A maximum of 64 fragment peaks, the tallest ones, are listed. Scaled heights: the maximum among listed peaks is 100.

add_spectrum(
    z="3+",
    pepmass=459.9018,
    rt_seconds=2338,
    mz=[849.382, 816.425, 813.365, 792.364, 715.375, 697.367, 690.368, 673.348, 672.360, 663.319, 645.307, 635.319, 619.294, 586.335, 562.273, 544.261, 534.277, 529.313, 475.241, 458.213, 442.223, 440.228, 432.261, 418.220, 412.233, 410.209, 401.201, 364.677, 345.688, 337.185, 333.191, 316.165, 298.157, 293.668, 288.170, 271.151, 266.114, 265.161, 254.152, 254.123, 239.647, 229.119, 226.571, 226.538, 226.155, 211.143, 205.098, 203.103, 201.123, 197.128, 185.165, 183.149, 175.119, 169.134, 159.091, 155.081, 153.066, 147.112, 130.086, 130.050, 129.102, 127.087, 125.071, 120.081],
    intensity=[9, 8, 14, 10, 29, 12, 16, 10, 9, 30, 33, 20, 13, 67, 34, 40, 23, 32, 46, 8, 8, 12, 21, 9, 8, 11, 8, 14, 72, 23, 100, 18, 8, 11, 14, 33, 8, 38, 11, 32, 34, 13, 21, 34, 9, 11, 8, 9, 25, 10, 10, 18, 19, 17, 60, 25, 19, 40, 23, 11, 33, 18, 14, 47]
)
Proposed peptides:
  NRFGSTEGPVWK, probability 99%
Mods: none; Formula: C62H92N18O18; Monoisotopic mass: 1376.6837 Da; Intensity explained: 66%; Protein match: Fibronectin type-III domain-containing protein (CBS1_06750, A0ABX5QSF4); Protein positions: 629-640; Protein's organism: Fervidobacterium changbaicum
What each peak is: imm F at 120.08 | int(GP-CO) at 127.09 | y1-H2O at 129.10 | y1-NH3 at 130.09 | y1 at 147.11 | int(GP) at 155.08 | imm W at 159.09 | int(PV-CO) at 169.13 | int(PV) at 197.13 | int(FG) at 205.10 | b4-H2O^2 at 229.12 | b2-NH3 at 254.12 | int(GPV) at 254.15 | y4^2 at 265.16 | b2 at 271.15 | y5^2 at 293.67 | y2-NH3 at 316.17 | y2 at 333.19 | b3 at 418.22 | y3 at 432.26 | int(GPVW) at 440.23 | b4-NH3 at 458.21 | b4 at 475.24 | y4 at 529.31 | a5 at 534.28 | b5-H2O at 544.26 | b5 at 562.27 | y5 at 586.34 | b6-H2O at 645.31 | b6 at 663.32 | y6-H2O at 697.37 | y6 at 715.38 | b7 at 792.36 | y7 at 816.43 | b8 at 849.38

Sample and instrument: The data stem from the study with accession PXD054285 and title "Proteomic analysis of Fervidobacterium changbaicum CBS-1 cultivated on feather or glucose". Species sampled: Fervidobacterium changbaicum. Sample details: strain: CBS-1; genome: CP026721. Cleavage enzyme: trypsin. The instrument was Orbitrap Exploris 480.